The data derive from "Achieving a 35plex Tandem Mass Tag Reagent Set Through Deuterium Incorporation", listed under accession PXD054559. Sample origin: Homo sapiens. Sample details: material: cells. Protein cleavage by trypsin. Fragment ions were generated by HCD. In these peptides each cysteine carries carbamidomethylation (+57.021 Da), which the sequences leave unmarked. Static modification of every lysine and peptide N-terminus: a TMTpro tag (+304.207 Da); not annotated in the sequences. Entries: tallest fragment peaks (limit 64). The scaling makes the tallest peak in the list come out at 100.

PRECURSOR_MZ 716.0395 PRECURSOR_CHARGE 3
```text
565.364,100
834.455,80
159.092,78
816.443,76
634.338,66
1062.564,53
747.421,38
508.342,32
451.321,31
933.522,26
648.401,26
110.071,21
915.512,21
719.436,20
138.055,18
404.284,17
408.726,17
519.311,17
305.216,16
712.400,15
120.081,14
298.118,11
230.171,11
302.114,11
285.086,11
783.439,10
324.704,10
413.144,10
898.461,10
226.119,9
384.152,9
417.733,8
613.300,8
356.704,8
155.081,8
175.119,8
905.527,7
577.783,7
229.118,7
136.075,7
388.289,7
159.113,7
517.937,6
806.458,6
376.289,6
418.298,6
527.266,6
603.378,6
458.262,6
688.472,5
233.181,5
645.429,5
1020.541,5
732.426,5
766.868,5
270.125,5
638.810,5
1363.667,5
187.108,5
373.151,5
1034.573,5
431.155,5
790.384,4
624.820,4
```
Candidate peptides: {"VDDLSVEWDAM[Oxidation]GGK": 0.99}
Mods: oxidation on M11
Calculated monoisotopic mass: 2145.0909 Da
Cleavages seen: 13 of 13
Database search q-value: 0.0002
Protein match: Fibronectin type III and SPRY domain-containing protein 1 (FSD1, Q9BTV5)
Taxon: Homo sapiens
Peak labels:
y3	565.36
b5	834.46
Imm-W	159.09
b5-H2O	816.44
b3	634.34
b7	1062.56
b4	747.42
y2	508.34
y1	451.32
b6	933.52
y4-CH4SO	648.40
b6-H2O	915.51
y5-CH4SO	719.44
b1	404.28
b2	519.31
cleaved tag	305.22
y4	712.40
int(WD)	302.11
y5	783.44
y4-CH4SO++	324.70
int(EWD-H2O)	413.14
y6	898.46
y4++	356.70
a6	905.53
int(DL)	229.12
int(SV-CO)	159.11
a5	806.46
a1	376.29
y7-CH4SO	1020.54
b9	1363.67
int(SV)	187.11
int(WDA)	373.15
a7	1034.57
int(EWD)	431.16